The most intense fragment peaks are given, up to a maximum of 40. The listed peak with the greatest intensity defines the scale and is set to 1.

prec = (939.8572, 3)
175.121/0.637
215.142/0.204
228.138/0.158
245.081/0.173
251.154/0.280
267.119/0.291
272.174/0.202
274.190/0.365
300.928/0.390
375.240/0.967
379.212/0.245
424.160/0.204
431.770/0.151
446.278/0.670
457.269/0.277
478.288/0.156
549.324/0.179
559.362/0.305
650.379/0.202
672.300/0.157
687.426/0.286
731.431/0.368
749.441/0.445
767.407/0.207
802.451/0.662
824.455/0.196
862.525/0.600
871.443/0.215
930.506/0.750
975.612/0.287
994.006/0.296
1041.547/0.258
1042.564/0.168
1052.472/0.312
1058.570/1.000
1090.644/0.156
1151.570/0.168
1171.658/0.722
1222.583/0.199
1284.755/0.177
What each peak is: {"175.121": "y1 +R", "274.190": "y2 +V", "375.240": "y3 +T", "446.278": "y4 +A", "559.362": "y5 +L", "687.426": "y6 +Q", "802.451": "y7 +D", "930.506": "y8 +Q", "1058.570": "y9 +Q", "1171.658": "y10 +L", "1284.755": "y11 +L", "251.154": "b2 +LH", "379.212": "b3 +Q", "478.288": "b4 +V", "549.324": "b5 +A", "749.441": "b7 +TV", "862.525": "b8 +I", "431.770": "b8^2", "975.612": "b9 +L", "1090.644": "b10 +D", "767.407": "b14^2", "1041.547": "y9-17", "731.431": "b7-18", "228.138": "QV internal", "245.081": "DE internal"}
Best candidate: LHQVATVILDEADQLLQQDQLATVR, probability 0.99
PTMs: none; Elemental formula: C122H205N35O41; Cleavages seen: 19 of 24; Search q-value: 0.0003; Protein match: DEAD/DEAH box helicase (RAK27_08325, A0AAW9K1C6); Protein positions: 136-160; Taxon: Carnobacterium maltaromaticum; Observed mass: 2816.550 Da

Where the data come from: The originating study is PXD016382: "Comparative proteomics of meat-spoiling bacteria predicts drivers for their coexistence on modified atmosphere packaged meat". Conditions of this sample: material: bacterial cells; medium: meat simulation medium; time: exponential growth phase. The sample was digested using trypsin. Instrument used: Q Exactive HF-X. Fragmentation used: HCD.